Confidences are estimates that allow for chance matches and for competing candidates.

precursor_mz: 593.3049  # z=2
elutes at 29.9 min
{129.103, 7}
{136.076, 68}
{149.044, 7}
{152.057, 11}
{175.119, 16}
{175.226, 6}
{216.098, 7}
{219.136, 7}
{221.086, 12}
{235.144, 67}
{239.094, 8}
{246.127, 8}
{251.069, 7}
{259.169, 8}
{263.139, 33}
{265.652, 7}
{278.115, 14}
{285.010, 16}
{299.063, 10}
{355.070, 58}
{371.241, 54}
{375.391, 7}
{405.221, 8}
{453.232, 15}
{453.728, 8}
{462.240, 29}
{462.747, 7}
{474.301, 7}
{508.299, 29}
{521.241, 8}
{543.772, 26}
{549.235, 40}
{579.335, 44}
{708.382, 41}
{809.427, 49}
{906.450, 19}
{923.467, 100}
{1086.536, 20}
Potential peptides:
1) VYNTEAHPVR 99%
Mods: none
Chemical formula: C52H80N16O16
Error: +1.2 ppm
Intensity explained: 73%
Protein match: Mannosyl-oligosaccharide alpha-1,2-mannosidase 1B (mns1B, Q2ULB2)
Species: Aspergillus oryzae
Labelled peaks: imm Y at 136.076, y1 at 175.119, int NT at 216.098, a2 at 235.144, b2 at 263.139, int YN at 278.115, y3 at 371.241, y7++ at 405.221, y8-H2O++ at 453.232, y8-NH3++ at 453.728, y8++ at 462.240, y4 at 508.299, y9++ at 543.772, y5 at 579.335, y6 at 708.382, y7 at 809.427, y8-NH3 at 906.450, y8 at 923.467, y9 at 1086.536

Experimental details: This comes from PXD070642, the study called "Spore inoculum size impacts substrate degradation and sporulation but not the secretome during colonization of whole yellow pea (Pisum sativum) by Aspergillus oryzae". Species in the dataset: Lathyrus oleraceus and Aspergillus oryzae RIB40. Conditions of this sample: material: aqueous extract of colonized pea; time: 7 days; medium: whole yellow pea (solid-state fermentation). The enzyme used for digestion was trypsin. The peptides were measured on Orbitrap Exploris 480.